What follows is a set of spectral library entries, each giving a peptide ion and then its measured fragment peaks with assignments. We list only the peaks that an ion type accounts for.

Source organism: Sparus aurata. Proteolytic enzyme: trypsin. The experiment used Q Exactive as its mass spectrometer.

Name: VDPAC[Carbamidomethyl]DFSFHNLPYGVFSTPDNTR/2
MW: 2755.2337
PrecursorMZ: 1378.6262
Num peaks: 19
390.209 291 y3
444.153 174 internal DPAC[Carbamidomethyl]
602.289 343 y5
703.336 86 y6
790.367 222 y7
892.348 90 b8
937.436 211 y8
1039.422 92 b9
1093.523 175 y10
1176.479 151 b10
1256.583 82 y11
1271.571 212 y22++
1272.077 415 y22++ M+1
1290.521 109 b11
1353.643 999 y12
1403.603 221 b12
1466.723 103 y13
1580.770 241 y14
1717.823 227 y15
Est. probability: 99%

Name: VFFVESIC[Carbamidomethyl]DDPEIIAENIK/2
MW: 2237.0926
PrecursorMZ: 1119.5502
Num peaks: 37
219.149 566 a2
227.103 165 internal PE
229.118 132 internal VE
247.144 975 b2
260.197 70 y2
267.149 107 internal FF-CO
295.144 177 internal FF
298.140 133 internal VES-H2O
315.130 77 internal AEN
316.150 54 internal VES
340.187 129 internal PEI
374.240 158 y3
376.186 207 internal FVE
391.092 164 internal C[Carbamidomethyl]DD
394.213 799 b3
428.213 67 internal IAEN
453.271 65 internal PEII
465.286 59 a4
493.280 113 b4
503.283 163 y4
523.256 200 internal FFVE
574.319 577 y5
622.324 74 b5
687.403 392 y6
691.345 132 b6-H2O
800.486 97 y7
804.430 68 b7-H2O
1026.582 999 y9
1141.613 202 y10
1256.640 183 y11
1399.647 96 y12-NH3
1416.667 596 y12
1529.753 156 y13
1530.757 166 y13 M+1
1616.785 220 y14
1728.815 54 y15-NH3
1745.826 155 y15
Est. probability: 99%